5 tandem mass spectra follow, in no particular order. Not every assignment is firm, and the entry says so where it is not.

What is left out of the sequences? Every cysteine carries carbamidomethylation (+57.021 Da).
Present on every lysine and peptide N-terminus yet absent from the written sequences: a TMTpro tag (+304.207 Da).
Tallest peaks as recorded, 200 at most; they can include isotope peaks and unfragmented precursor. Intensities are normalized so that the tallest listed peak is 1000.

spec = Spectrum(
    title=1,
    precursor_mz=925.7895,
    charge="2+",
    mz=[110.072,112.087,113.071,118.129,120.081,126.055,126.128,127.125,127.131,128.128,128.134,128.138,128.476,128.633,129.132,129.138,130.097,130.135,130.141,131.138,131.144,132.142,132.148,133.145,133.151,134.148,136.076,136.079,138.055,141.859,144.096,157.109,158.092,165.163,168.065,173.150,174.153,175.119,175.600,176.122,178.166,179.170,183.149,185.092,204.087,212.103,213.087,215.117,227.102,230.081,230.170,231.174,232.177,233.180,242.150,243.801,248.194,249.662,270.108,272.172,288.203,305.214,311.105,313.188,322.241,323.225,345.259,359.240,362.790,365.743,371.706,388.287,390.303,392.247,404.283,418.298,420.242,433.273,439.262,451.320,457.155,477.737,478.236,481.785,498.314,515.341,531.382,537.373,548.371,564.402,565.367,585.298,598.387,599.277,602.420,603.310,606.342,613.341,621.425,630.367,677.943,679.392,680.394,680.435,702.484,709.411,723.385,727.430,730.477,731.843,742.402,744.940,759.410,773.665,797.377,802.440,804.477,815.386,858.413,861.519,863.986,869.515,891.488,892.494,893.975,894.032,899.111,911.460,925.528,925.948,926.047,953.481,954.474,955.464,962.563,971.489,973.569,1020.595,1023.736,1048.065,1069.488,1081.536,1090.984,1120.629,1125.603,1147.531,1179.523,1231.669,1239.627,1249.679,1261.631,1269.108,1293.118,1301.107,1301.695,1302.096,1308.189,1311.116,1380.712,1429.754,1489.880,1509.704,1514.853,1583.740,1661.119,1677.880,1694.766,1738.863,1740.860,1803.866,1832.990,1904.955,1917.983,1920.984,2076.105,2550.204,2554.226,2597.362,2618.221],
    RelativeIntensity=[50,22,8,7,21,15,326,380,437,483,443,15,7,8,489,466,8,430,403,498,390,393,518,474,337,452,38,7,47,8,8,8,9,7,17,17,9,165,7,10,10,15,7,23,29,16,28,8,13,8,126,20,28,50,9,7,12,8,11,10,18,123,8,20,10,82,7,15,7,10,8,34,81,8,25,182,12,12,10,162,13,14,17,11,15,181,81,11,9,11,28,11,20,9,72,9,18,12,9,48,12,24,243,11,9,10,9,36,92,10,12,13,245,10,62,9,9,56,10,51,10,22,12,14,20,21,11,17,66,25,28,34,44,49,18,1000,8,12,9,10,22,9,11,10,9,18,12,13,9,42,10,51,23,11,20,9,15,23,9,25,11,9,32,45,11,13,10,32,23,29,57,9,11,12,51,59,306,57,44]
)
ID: no confident match

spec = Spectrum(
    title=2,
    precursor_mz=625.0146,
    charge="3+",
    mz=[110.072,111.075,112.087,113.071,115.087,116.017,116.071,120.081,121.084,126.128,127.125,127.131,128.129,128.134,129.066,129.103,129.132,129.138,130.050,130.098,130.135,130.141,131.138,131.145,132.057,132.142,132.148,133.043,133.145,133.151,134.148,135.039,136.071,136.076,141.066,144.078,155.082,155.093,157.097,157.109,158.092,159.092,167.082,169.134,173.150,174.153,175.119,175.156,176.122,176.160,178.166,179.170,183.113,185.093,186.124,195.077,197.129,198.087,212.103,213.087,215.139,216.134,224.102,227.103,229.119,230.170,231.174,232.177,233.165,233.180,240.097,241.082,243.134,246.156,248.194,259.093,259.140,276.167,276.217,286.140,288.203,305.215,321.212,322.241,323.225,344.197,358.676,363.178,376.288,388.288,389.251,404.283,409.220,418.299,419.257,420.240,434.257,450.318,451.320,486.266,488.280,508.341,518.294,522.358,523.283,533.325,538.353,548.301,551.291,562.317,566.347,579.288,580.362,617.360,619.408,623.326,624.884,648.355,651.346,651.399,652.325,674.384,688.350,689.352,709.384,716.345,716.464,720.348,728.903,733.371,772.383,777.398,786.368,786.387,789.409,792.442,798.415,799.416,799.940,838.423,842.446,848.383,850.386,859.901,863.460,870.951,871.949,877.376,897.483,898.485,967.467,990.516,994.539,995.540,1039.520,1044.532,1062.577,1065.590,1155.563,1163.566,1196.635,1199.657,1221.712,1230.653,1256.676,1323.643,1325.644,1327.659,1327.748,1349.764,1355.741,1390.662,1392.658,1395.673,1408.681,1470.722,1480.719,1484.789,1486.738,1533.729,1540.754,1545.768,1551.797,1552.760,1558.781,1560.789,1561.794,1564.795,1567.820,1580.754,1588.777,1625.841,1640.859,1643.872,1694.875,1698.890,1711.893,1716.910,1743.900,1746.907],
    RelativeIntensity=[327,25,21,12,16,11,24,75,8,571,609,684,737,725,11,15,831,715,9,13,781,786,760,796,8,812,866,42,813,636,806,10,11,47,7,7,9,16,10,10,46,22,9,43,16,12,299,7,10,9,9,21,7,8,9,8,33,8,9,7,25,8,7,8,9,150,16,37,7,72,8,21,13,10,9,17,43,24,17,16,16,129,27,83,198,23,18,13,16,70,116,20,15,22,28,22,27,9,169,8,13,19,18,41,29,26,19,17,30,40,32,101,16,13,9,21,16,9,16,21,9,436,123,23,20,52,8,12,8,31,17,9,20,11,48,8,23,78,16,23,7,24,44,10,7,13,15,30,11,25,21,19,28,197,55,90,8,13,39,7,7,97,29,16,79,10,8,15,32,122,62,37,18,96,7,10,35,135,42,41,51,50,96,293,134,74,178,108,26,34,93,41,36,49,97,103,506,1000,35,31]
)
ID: unknown

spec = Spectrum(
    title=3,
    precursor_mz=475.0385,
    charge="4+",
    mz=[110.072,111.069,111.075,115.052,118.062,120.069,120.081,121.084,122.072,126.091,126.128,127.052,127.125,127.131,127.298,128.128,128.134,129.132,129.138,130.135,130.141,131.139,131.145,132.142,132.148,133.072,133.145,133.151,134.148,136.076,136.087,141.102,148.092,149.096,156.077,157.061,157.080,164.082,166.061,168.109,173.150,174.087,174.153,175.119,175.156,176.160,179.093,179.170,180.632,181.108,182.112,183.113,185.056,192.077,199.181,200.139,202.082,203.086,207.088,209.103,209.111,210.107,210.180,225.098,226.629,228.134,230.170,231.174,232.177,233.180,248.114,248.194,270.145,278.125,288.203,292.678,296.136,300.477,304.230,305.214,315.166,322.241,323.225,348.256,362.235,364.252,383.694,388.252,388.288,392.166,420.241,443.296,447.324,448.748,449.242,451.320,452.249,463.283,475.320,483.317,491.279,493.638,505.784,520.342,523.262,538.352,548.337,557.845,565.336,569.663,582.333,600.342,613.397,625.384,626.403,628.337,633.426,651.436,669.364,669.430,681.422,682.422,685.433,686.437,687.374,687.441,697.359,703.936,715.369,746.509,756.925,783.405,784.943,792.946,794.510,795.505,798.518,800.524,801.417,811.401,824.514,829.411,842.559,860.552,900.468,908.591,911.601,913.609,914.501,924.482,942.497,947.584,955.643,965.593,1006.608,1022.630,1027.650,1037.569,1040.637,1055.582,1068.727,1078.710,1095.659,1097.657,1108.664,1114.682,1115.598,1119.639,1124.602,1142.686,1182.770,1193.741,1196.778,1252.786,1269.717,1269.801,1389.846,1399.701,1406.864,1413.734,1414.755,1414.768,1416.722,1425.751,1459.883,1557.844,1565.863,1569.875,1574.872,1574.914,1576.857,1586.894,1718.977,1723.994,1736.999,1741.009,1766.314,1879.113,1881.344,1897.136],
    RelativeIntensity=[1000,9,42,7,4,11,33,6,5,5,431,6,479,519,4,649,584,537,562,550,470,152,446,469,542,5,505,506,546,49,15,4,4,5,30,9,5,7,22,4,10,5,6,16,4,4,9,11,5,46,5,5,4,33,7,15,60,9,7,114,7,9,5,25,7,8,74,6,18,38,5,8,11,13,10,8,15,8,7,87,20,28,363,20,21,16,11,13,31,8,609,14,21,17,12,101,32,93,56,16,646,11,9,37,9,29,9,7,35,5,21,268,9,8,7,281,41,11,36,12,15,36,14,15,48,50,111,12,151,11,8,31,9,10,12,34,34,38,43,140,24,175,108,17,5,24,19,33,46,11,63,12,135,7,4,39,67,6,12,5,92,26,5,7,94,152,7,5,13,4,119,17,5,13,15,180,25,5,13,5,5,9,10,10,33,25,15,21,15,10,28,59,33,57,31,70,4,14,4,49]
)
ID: DAHVKESAK
Match confidence: less likely
Fragment ions:
110.07  immonium H
111.08  immonium H M+1
126.13  reporter
127.13  reporter
127.13  reporter
128.13  reporter
128.13  reporter
129.13  reporter
129.14  reporter
130.14  reporter
130.14  reporter
131.14  reporter
131.15  reporter
132.14  reporter
132.15  reporter
133.15  reporter
133.15  reporter
134.15  reporter
181.11  AH-CO internal
182.11  AH-CO internal M+1
209.10  AH internal
210.11  AH internal M+1
305.21  tag ion
420.24  b1
451.32  y1
463.28  a2
491.28  b2
600.34  a3
626.40  y6-H2O++
628.34  b3
703.94  y7++
1142.69  b5-NH3
1252.79  y6-NH3
1269.80  y6
1389.85  y7-NH3
1406.86  y7
1459.88  y8-H2O
1897.14  p

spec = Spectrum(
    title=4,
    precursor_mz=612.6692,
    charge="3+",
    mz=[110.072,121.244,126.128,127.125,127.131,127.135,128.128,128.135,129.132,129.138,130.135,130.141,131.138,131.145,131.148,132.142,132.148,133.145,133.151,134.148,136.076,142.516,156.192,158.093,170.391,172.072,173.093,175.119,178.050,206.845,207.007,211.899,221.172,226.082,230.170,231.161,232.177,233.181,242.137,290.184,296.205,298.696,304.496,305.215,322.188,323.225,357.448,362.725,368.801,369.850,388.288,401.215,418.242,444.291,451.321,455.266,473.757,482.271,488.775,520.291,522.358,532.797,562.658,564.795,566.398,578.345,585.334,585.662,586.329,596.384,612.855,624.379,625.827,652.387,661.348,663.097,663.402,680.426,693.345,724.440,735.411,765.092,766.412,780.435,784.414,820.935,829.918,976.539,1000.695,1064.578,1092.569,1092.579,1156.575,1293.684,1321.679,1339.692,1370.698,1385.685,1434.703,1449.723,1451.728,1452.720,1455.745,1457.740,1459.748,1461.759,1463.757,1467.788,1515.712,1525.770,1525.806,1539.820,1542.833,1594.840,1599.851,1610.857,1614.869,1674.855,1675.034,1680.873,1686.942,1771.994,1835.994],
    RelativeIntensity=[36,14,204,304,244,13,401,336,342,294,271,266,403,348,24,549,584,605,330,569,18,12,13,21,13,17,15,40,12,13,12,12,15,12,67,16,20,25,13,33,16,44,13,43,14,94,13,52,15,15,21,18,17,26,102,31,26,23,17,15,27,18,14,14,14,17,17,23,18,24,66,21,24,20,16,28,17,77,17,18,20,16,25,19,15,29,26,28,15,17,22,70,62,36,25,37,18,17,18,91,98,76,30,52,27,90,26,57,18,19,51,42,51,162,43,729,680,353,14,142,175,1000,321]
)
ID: RYQM(ox)QETGAK
Match confidence: about even
Fragment ions:
126.13  reporter
127.13  reporter
127.13  reporter
127.14  reporter
128.13  reporter
128.14  reporter
129.13  reporter
129.14  reporter
130.14  reporter
130.14  reporter
131.14  reporter
131.15  reporter
131.15  reporter
132.14  reporter
132.15  reporter
133.15  reporter
133.15  reporter
134.15  reporter
136.08  immonium Y
231.16  b1++
305.22  tag ion
451.32  y1
522.36  y2
596.38  a2
624.38  b2
663.40  y4-NH3
680.43  y4
693.35  b9++
724.44  a3
735.41  b3-NH3
1092.58  b6-CH4SO
1156.58  b6
1321.68  b9-CH4SO
1385.69  b9
1835.99  p

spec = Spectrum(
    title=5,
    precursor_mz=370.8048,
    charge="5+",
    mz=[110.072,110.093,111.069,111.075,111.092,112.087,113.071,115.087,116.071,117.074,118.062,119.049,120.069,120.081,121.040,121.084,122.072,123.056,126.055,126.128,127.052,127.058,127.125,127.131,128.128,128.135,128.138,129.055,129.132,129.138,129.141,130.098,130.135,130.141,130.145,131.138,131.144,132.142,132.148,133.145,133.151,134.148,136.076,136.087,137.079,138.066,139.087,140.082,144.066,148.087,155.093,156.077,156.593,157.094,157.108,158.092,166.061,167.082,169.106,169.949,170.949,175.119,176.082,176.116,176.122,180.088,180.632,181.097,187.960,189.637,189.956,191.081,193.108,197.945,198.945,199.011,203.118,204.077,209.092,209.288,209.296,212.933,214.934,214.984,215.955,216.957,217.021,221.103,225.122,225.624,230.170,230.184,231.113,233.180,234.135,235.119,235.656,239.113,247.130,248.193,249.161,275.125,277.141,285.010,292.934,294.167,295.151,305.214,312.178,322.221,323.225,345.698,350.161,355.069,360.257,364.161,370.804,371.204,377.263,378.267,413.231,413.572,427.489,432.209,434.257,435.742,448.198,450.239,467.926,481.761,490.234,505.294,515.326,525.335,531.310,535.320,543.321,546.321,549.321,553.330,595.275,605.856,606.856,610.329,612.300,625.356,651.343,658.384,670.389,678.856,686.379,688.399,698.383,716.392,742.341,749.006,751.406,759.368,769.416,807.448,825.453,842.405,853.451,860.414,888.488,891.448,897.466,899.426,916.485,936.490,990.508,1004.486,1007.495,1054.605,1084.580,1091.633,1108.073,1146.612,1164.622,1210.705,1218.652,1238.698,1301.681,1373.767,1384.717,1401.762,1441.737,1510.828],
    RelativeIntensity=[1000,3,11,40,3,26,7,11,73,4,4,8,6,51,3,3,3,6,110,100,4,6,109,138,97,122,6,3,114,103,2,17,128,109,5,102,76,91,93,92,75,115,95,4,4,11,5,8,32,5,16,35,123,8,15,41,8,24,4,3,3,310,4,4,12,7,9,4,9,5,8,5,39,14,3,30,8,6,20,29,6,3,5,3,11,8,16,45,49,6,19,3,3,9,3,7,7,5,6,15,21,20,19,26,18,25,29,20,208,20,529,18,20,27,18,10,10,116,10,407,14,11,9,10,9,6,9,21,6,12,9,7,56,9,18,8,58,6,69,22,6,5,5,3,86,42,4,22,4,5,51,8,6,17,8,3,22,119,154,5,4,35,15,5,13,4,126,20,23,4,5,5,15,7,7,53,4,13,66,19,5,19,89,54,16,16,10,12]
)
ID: unidentified

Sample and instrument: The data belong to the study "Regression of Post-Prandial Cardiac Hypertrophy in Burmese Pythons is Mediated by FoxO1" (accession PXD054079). Sample organism: Python bivittatus. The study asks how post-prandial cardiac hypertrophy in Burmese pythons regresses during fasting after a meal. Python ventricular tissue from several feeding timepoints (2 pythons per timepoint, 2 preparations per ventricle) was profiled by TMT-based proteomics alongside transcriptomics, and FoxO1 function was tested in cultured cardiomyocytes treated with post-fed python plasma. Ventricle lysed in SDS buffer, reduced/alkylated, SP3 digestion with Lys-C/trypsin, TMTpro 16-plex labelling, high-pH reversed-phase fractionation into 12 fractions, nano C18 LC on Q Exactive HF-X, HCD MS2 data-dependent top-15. The protein sample was treated with trypsin for digestion. Source instrument: Q Exactive HF-X. Fragment peaks have been charge-reduced to 1+ wherever their charge could be determined.